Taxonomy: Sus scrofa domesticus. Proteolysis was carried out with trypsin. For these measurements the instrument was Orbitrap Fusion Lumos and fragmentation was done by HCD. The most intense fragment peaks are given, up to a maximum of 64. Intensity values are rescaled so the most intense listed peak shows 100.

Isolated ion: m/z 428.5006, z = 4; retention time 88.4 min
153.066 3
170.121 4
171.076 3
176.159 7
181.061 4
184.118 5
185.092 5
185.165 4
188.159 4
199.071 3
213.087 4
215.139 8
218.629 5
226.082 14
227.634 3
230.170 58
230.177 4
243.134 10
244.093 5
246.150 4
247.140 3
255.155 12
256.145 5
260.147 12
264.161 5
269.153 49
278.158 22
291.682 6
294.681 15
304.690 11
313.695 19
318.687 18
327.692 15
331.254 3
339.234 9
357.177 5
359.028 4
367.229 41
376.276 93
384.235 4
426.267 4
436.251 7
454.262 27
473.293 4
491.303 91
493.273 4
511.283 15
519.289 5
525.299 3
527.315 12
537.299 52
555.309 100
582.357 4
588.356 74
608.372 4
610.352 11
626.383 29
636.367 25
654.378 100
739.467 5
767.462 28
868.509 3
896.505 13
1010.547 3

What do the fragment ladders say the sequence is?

The uncharged mass of the precursor at m/z 428.5006 (4+) is 1709.973 Da.

y ladder, read from the C-terminal end, beginning with water plus a proton (19.018):
y1 376.276: +357.258 = K(+229.16)
y2 491.303: +115.027 = D
y3 588.356: +97.053 = P
Difference between MH+ and the last y ion: 1122.62 = an unassigned stretch

b fragments, read from the N-terminus, starting with one proton (1.007):
b1 367.229: +366.222 = H with the terminal +229.16
b2 454.262: +87.033 = S
b3 555.309: +101.047 = T
b4 654.378: +99.069 = V
b5 767.462: +113.084 = L/I
b6 896.505: +129.043 = E
b7 1010.547: +114.042 = N

From b 1010.547, y 588.356 and the neutral mass: 113.08 = L/I

Calculated mass 1709.972 Da; matched peptide [+229.1629]-HSTVLENLPDK[+229.1629]. The steps do not tell L from I, so the letters chosen there are not shown by the ladders.

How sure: 99%
Fragment assignments: b4 = 654.378, b3 = 555.309, y1 = 376.276, y2 = 491.303, y3 = 588.356, tag ion = 230.170, b3-H2O = 537.299, b3-H2O++ = 269.153, b1 = 367.229, a4 = 626.383, b5 = 767.462, b2 = 454.262, b4-H2O = 636.367, b3++ = 278.158, b4-H2O++ = 318.687, b4++ = 327.692, y3++ = 294.681, int. EN-H2O = 226.082, b6 = 896.505, a3 = 527.315, int. LE = 243.134, a1 = 339.234, int. LE-CO = 215.139, b2-H2O = 436.251, b1++ = 184.118, int. EN = 244.093, int. PD-CO = 185.092, b2-H2O++ = 218.629, a5 = 739.467, int. LEN = 357.177, b5++ = 384.235, a2 = 426.267, y2-H2O = 473.293, int. PD = 213.087, b2++ = 227.634, a6 = 868.509, b7 = 1010.547